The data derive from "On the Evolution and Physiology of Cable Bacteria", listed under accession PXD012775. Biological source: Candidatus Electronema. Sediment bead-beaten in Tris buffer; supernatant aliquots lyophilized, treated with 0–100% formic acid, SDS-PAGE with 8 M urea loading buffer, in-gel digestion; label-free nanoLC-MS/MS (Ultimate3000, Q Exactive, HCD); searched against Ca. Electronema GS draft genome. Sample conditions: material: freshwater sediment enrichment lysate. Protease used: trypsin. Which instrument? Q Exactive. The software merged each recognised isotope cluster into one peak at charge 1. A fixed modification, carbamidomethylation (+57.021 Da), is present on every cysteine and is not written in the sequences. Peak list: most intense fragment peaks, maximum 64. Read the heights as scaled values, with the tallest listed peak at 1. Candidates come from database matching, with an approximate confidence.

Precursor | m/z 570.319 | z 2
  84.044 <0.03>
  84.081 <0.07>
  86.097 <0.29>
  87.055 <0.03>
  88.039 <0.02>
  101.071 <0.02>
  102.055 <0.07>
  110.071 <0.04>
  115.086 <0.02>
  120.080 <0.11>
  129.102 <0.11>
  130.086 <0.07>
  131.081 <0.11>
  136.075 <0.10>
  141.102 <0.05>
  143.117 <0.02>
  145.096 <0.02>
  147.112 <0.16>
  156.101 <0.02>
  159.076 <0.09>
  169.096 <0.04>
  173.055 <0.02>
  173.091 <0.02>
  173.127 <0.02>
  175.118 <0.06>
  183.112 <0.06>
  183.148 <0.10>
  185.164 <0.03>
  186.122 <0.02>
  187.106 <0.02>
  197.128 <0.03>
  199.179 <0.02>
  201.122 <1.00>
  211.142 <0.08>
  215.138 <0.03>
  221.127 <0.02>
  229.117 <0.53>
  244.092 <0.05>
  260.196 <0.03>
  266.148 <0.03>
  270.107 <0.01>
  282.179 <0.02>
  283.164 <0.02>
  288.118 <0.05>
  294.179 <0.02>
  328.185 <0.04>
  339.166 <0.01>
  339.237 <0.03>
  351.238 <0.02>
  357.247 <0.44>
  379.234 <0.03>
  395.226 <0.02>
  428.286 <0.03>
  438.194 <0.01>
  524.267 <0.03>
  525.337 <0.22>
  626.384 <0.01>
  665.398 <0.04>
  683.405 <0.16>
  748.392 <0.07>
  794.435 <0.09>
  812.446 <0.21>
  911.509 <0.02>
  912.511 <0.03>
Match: DLVEGTPAPIK, almost certain
Bonds covered: 9 of 10
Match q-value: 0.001
Protein match: Large ribosomal subunit protein bL12 (rplL, A0A521G4V1)
Position in protein: 89-99
Residues whose order the peaks leave open: D1-L2
Ion assignments:
147.112 y1+
260.196 y2+
357.247 y3+
428.286 y4+
525.337 y5+
626.384 y6+
683.405 y7+
812.446 y8+
911.509 y9+
229.117 b2+
328.185 b3+
129.102 y1-H2O+
130.086 y1-NH3+
339.237 y3-H2O+
665.398 y7-H2O+
794.435 y8-H2O+
88.039 a1+
201.122 a2+
131.081 GT-CO internal
141.102 PA-CO internal
159.076 GT internal
169.096 PA internal
183.148 PI-CO internal
211.142 PI internal
266.148 PAP internal
270.107 EGT-H2O internal
282.179 API internal
288.118 EGT internal
379.234 PAPI internal
84.044 Imm-E-H2O
84.081 Imm-K-NH3
86.097 Imm-L/I
102.055 Imm-E
912.511 y9+ iso1